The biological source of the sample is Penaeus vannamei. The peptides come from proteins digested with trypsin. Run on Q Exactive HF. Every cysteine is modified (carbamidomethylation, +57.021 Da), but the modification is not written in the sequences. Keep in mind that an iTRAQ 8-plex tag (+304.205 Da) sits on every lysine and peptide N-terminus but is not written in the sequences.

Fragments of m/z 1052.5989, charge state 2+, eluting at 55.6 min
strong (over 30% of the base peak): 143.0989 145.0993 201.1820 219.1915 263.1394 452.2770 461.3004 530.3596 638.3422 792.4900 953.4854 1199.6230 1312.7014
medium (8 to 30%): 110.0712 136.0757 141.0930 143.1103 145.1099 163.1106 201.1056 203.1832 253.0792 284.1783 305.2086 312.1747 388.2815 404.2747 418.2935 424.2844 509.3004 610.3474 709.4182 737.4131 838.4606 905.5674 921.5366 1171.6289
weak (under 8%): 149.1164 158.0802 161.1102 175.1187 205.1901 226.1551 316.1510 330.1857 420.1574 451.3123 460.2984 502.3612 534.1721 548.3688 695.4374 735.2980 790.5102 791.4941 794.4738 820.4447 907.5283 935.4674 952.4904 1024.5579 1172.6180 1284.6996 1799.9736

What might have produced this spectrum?
FGEVTDVFIPKPF, 99%

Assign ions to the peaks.
263.1394 [y(2)+]; 316.1510 [internal VTD]; 424.2844 [a(1)+]; 452.2770 [b(1)+]; 502.3612 [internal PK-CO]; 509.3004 [b(2)+]; 530.3596 [internal PK]; 610.3474 [a(3)+]; 638.3422 [b(3)+]; 695.4374 [y(3)+]; 709.4182 [a(4)+]; 737.4131 [b(4)+]; 790.5102 [internal FIPK]; 792.4900 [y(4)+]; 820.4447 [b(5)-H2O+]; 838.4606 [b(5)+]; 905.5674 [y(5)+]; 921.5366 [b(11)++]; 935.4674 [b(6)-H2O+]; 953.4854 [b(6)+]; 1171.6289 [a(8)+]; 1199.6230 [b(8)+]; 1312.7014 [b(9)+]

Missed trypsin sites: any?
None were missed.